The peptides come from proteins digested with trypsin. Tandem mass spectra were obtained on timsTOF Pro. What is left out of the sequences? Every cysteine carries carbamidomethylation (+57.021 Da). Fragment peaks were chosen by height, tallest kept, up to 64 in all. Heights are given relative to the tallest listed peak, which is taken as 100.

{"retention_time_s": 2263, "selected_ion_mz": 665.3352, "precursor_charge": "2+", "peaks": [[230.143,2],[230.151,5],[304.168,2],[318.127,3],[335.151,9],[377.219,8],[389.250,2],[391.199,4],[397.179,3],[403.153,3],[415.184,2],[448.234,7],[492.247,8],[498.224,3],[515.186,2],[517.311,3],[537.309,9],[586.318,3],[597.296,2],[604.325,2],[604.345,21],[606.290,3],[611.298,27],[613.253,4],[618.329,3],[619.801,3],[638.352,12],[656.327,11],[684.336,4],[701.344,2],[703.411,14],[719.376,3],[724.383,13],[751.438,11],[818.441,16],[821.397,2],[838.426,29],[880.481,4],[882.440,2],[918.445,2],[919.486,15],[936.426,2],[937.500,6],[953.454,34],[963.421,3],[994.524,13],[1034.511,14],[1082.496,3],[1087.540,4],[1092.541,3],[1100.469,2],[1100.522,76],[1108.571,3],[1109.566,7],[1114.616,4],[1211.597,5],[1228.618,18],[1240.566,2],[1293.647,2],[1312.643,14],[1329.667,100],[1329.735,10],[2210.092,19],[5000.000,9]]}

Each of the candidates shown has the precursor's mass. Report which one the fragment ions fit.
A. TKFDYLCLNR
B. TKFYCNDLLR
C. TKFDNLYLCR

It is C, TKFDNLYLCR.

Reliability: confident
Peaks accounted for:
230.151  b2
318.127  y2-NH3
335.151  y2
377.219  b3
391.199  internal-KFD
448.234  y3
492.247  b4
606.290  b5
611.298  y4
656.327  precursor-H2O++
719.376  b6
724.383  y5
821.397  y6-NH3
838.426  y6
882.440  b7
936.426  y7-NH3
953.454  y7
1100.522  y8
1211.597  y9-NH3
1228.618  y9
1329.667  precursor